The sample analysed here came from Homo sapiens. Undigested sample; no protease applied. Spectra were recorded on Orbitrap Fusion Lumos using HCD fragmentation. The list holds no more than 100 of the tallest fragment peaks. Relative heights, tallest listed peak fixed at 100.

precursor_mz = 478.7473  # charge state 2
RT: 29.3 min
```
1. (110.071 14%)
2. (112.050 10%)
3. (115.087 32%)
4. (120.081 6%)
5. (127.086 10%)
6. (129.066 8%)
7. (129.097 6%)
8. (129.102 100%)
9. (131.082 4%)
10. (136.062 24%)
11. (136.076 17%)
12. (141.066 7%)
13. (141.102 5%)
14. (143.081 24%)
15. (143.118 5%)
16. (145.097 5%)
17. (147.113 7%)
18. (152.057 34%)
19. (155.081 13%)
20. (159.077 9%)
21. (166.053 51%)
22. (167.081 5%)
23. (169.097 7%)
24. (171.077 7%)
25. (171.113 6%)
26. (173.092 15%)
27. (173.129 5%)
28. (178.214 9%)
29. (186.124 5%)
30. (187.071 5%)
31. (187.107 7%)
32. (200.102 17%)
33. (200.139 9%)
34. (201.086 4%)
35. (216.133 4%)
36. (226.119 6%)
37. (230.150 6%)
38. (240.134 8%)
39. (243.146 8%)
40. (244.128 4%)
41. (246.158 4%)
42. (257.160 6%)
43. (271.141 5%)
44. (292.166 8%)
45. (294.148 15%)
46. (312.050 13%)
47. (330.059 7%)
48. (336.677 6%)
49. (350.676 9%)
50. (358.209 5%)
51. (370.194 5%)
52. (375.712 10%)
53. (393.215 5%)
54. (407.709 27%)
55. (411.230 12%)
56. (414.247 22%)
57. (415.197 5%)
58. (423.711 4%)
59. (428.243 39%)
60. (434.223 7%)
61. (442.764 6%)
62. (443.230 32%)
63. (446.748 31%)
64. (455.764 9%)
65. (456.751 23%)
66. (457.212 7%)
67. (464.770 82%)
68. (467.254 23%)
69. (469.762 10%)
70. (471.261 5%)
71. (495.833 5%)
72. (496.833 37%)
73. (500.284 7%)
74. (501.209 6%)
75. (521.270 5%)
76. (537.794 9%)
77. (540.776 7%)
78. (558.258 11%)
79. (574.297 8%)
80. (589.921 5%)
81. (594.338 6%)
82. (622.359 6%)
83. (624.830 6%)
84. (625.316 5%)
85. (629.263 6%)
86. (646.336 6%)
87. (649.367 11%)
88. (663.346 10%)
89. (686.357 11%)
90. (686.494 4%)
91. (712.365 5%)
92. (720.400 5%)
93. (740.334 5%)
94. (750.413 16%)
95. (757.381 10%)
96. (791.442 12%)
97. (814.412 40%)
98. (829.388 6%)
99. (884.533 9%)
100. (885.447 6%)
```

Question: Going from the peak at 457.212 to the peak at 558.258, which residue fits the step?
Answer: Gap 101.046: threonine (T), residue mass 101.048.

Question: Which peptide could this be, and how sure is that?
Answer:
1) AAGAKTYKM[Oxidation] 0.99

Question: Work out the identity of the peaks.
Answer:
* 166.053 = y1
* 294.148 = y2
* 457.212 = y3
* 558.258 = y4
* 686.357 = y5
* 814.412 = y7
* 407.709 = y7++
* 885.447 = y8
* 443.230 = y8++
* 143.081 = b2
* 200.102 = b3
* 271.141 = b4
* 500.284 = b6
* 663.346 = b7
* 791.442 = b8
* 230.150 = y2-CH4SO
* 393.215 = y3-CH4SO
* 622.359 = y5-CH4SO
* 370.194 = y6-H2O++
* 750.413 = y7-CH4SO
* 375.712 = y7-CH4SO++
* 411.230 = y8-CH4SO++
* 434.223 = y8-H2O++
* 115.087 = a2
* 243.146 = a4
* 446.748 = precursor-CH4SO++
* 257.160 = internal-GAK
* 358.209 = internal-GAKT
* 136.076 = immonium Y

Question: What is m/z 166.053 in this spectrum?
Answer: m/z 166.053 is due to y1, that is, the last residue (M), charge 1+.